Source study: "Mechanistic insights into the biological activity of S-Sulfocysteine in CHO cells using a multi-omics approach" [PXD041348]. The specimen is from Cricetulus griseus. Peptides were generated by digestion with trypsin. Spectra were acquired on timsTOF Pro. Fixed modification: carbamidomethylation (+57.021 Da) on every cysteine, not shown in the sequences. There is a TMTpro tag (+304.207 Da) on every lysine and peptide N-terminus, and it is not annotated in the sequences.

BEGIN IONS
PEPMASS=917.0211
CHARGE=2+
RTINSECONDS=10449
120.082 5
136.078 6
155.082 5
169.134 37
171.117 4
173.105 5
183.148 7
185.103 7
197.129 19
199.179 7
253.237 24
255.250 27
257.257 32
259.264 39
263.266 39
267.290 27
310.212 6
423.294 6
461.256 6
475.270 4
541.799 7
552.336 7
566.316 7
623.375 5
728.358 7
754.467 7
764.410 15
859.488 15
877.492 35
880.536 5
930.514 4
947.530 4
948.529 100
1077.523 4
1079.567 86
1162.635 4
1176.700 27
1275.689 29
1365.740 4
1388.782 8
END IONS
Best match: SSSPTIAMPVLLEAL [very strong, 99%]
PTMs: only the fixed ones
Formula: C76[13C]7H142N16[15N]2O25S
Share of listed intensity explained: 56%
Bonds covered: 7 of 14
Precursor neutral mass: 1832.028 Da
Cleavage: one end was not made by the enzyme
Order taken from the database: S1-S3, P4-T5, P9-V10, L12-L15
Assignments: 169.134 = PV-CO internal, 197.129 = PV internal, 310.212 = PVL internal, 423.294 = PVLL internal, 552.336 = PVLLE internal, 566.316 = b3, 623.375 = PVLLEA internal, 754.467 = y7, 764.410 = b5, 859.488 = b6-H2O, 877.492 = b6, 930.514 = b7-H2O, 948.529 = b7, 1079.567 = b8, 1275.689 = b10, 1388.782 = b11